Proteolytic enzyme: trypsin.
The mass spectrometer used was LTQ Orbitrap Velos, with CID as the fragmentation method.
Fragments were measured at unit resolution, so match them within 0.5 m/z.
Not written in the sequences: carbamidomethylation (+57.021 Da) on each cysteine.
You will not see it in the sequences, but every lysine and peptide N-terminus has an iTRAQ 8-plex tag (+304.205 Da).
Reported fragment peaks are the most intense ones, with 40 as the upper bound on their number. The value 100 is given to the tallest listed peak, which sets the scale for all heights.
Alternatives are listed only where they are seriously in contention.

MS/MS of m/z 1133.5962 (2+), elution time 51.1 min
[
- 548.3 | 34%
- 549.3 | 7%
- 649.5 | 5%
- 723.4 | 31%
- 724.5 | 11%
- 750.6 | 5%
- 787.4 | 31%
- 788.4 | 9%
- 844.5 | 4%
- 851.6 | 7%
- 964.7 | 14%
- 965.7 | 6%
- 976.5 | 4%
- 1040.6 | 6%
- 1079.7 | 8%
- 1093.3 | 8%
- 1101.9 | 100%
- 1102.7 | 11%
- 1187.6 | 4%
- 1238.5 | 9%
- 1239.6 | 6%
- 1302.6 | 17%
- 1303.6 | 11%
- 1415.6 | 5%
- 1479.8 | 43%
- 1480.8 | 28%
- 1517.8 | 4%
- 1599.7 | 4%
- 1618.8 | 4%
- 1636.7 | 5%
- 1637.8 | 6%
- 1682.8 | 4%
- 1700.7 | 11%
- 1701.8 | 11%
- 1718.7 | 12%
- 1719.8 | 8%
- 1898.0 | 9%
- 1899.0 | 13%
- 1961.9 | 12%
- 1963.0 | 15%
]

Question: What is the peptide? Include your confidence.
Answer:
1. GM[+15.9949]YDGPVFDLTTTPK - 0.99

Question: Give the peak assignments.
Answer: 548.3 = y2 | 549.3 = y2 isotope | 649.5 = y3 | 750.6 = y4 | 787.4 = b4 | 788.4 = b4 isotope | 844.5 = b5 | 851.6 = y5 | 964.7 = y6 | 965.7 = y6 isotope | 1040.6 = b7 | 1079.7 = y7 | 1187.6 = b8 | 1302.6 = b9 | 1303.6 = b9 isotope | 1415.6 = b10 | 1479.8 = y11 | 1480.8 = y11 isotope | 1599.7 = b12-H2O | 1700.7 = b13-H2O | 1701.8 = b13-H2O isotope | 1718.7 = b13 | 1719.8 = b13 isotope

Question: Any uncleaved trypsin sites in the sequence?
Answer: Zero missed sites.

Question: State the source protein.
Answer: Dihydropyrimidinase-related protein 3 (Dpysl3, Q62952, Rattus norvegicus), residues 497 to 511.

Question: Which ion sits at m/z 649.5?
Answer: The m/z 649.5 peak is y3, meaning the last 3 residues (TPK), charge 1+.

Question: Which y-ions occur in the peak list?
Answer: y2, y3, y4, y5, y6, y7 and y11.